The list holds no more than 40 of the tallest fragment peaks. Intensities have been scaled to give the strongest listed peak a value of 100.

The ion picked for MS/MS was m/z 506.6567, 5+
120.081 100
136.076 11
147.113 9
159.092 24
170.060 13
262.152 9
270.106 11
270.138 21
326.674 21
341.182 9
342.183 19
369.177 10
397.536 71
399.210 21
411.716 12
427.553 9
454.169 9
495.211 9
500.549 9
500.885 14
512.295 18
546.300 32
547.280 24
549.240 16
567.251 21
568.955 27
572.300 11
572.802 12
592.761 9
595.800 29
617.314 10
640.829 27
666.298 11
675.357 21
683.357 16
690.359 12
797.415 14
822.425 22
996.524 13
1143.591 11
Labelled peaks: 262.152 is y2 +SR | 546.300 is y5 +GLN | 683.357 is y6 +H | 342.183 is y6 2+ | 996.524 is y9 +AEL | 1143.591 is y10 +F | 572.300 is y10 2+ | 640.829 is y11 2+ +H | 427.553 is y11 3+ | 690.359 is y12 2+ +V | 797.415 is y14 2+ +DV | 617.314 is y17 3+ +GAQ | 454.169 is b5 | 567.251 is b6 +I | 549.240 is b6-H2O | 120.081 is imm(F) | 572.802 is y10 2+ isotope
Suggested sequence: GGDHSILGAQDVVHFAELHGLNSR (high, 99%)
Mods: none
Chemical formula: C109H169N35O35
Theoretical neutral mass: 2528.2520 Da
Intensity explained: 44%
Bond coverage: 11 of 23
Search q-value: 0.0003
Source protein: Bifunctional uridylyltransferase/uridylyl-removing enzyme (glnD, Q8X8Y6)
Residues: 521-544

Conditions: Organisms in this study: Escherichia coli and Saccharomyces cerevisiae. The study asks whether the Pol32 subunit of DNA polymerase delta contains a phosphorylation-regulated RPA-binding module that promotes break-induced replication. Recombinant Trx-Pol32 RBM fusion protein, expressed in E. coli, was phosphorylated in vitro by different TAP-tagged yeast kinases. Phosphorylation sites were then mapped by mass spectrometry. Experimental condition: material: recombinant Trx-Pol32 RBM (aa 248-264) fusion protein expressed in E. coli; treatment: in vitro kinase reaction with TAP-tagged Cdc7. The sample was digested using trypsin. Setup: Orbitrap Exploris 480, HCD.